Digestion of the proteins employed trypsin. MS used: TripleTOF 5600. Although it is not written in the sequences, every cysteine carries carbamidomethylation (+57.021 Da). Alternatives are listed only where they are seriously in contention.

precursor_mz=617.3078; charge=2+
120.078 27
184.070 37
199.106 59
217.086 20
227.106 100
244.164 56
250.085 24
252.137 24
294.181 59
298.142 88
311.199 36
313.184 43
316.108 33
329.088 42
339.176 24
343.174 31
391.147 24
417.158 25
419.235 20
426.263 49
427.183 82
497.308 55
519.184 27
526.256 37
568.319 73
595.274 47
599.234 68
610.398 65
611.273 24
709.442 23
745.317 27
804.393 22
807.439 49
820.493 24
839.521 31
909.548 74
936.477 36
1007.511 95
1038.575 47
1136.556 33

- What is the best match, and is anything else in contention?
  1) PEAEVIALS[Phospho]PK (0.99)

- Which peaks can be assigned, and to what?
    244.16 y2
  595.27 y5
  807.44 y7
  936.48 y8
  1007.51 y9
  1136.56 y10
  227.11 b2
  298.14 b3
  427.18 b4
  526.26 b5
  313.18 y3-H3PO4
  426.26 y4-H3PO4
  497.31 y5-H3PO4
  610.40 y6-H3PO4
  909.55 y9-H3PO4
  1038.58 y10-H3PO4
  199.11 a2
  568.32 precursor-H3PO4^2+

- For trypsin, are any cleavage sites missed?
  Zero missed sites.

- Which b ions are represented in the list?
  b2, b3, b4 and b5.

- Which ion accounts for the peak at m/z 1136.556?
  m/z 1136.556: y10, the last 10 residues (EAEVIALSPK), charge 1+.